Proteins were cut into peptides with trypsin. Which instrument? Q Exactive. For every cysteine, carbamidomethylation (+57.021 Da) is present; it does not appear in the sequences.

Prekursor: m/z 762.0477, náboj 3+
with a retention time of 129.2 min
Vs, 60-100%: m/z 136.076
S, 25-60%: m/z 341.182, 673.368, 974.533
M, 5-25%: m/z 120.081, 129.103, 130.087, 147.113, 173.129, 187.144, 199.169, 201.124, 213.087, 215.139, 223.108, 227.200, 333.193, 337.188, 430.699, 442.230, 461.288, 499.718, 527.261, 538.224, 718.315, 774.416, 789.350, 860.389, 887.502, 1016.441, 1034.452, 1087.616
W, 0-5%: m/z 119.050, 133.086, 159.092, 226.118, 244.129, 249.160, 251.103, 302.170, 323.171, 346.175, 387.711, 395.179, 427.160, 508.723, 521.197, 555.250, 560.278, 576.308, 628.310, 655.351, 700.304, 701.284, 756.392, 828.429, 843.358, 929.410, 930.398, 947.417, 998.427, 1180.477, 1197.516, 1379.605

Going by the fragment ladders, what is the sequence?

Precursor (3+) at m/z 762.0477: neutral mass 2283.121 Da.

y series from the C-terminal end, starting value H2O + H+ (19.018):
y1 147.113: +128.095 = K
y2 333.193: +186.080 = W
y3 461.288: +128.095 = K
y4 576.308: +115.020 = D
y5 673.368: +97.060 = P
y6 774.416: +101.048 = T
y7 887.502: +113.086 = L/I
y8 974.533: +87.031 = S
y9 1087.616: +113.083 = L/I
Whole peptide (MH+) minus the last y ion: 1196.51 = a gap of unknown composition

b ladder, starting at 1.007 for a proton, read from the N-terminus:
b? 427.160: +426.153 = a gap of unknown composition
b? 555.250: +128.090 = K
b? 718.315: +163.065 = Y
b? 789.350: +71.035 = A
b? 860.389: +71.039 = A
b? 947.417: +87.028 = S
b? 1034.452: +87.035 = S
b? 1197.516: +163.064 = Y

Combined: [426.153 Da]KYAASSYLSLTPDKWK. These steps give only the mass of each gap. I and L are not distinguished.

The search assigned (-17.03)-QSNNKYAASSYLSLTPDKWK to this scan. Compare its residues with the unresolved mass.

(-17.03)-QSNN accounts for the 426.153 gap (calc. 426.150).
Its calculated mass is 2283.117 Da, and the precursor gives 2283.121.

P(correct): 0.99
Peak assignments: [(129.103, "y1-H2O"), (130.087, "y1-NH3"), (136.076, "imm. Y"), (147.113, "y1"), (159.092, "imm. W"), (173.129, "internal LS-CO"), (187.144, "internal LT-CO"), (201.124, "internal LS"), (213.087, "internal PD"), (215.139, "internal LT"), (223.108, "internal SY-CO"), (244.129, "internal DK"), (251.103, "internal SY"), (302.170, "internal SLT"), (333.193, "y2"), (337.188, "y5^2"), (341.182, "internal PDK"), (387.711, "y6^2"), (395.179, "b7^2"), (427.160, "b4"), (430.699, "b8^2"), (442.230, "internal TPDK"), (461.288, "y3"), (508.723, "b10-H2O^2"), (527.261, "a5"), (538.224, "b5-NH3"), (555.250, "b5"), (576.308, "y4"), (655.351, "y5-H2O"), (673.368, "y5"), (700.304, "b6-H2O"), (701.284, "b6-NH3"), (718.315, "b6"), (774.416, "y6"), (789.350, "b7"), (843.358, "b8-NH3"), (860.389, "b8"), (887.502, "y7"), (929.410, "b9-H2O"), (930.398, "b9-NH3"), (947.417, "b9"), (974.533, "y8"), (1016.441, "b10-H2O"), (1034.452, "b10"), (1087.616, "y9"), (1180.477, "b11-NH3"), (1197.516, "b11")]